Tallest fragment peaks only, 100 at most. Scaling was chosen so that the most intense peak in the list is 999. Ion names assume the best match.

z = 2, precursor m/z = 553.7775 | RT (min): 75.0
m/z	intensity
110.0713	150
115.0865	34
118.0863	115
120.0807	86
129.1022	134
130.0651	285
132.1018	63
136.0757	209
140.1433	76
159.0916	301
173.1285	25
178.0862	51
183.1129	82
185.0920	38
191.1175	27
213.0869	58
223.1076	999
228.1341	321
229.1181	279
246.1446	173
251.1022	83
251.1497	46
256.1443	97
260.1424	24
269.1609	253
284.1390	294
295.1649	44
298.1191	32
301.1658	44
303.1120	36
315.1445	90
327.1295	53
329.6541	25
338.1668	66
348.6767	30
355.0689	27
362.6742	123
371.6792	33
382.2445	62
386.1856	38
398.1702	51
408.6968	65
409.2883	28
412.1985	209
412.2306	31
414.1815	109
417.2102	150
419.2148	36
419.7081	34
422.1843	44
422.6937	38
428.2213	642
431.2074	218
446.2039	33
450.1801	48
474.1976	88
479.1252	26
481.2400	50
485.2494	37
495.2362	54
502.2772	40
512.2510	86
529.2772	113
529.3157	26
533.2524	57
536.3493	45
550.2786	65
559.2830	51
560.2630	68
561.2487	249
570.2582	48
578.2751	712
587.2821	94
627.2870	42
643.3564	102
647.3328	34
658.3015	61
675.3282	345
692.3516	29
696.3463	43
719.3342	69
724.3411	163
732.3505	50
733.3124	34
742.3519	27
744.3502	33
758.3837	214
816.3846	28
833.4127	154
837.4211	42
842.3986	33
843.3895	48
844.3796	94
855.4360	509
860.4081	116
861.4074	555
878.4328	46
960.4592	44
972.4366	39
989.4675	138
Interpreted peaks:
y1	118.0863
F immonium	120.0807
W immonium	159.0916
y2-H2O	228.1341
y2-NH3	229.1181
y2	246.1446
b2	260.1424
internal MGN	303.1120
b6-NH3^2	329.6541
b6^2	338.1668
internal PWQ	412.1985
b4-NH3	414.1815
b7-NH3^2	422.6937
b4	431.2074
internal MGNF	450.1801
b8^2	495.2362
y4-NH3	512.2510
y4	529.2772
a5	550.2786
b5-H2O	560.2630
b5-NH3	561.2487
b5	578.2751
a6	647.3328
b6-NH3	658.3015
b6	675.3282
a7	833.4127
b7-H2O	843.3895
b7-NH3	844.3796
b7	861.4074
b8-NH3	972.4366
b8	989.4675
Proposed sequence: KMGNFPWQV
Estimated confidence: firm, 99%
Mods: none
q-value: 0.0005
Taxon: Homo sapiens
Precursor neutral mass: 1105.540 Da
Residues the ladder does not order: K1-M2, G3-N4
Likely co-fragmented peptide: SYPDNFLHI/2 at m/z 553.27, with y1 132.1018, b2 251.1022, y2 269.1609, y3 382.2445, y4 529.3157, y5 643.3564, y6 758.3837, y7 855.4360

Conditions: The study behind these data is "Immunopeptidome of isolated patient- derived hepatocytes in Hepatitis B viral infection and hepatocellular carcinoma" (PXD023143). Biological source: Homo sapiens. Sample conditions: extract: HLA-I bound peptides (immunoprecipitation). The peptides were not produced by a protease digestion step. The spectra come from Orbitrap Fusion Lumos, and fragmentation was by HCD.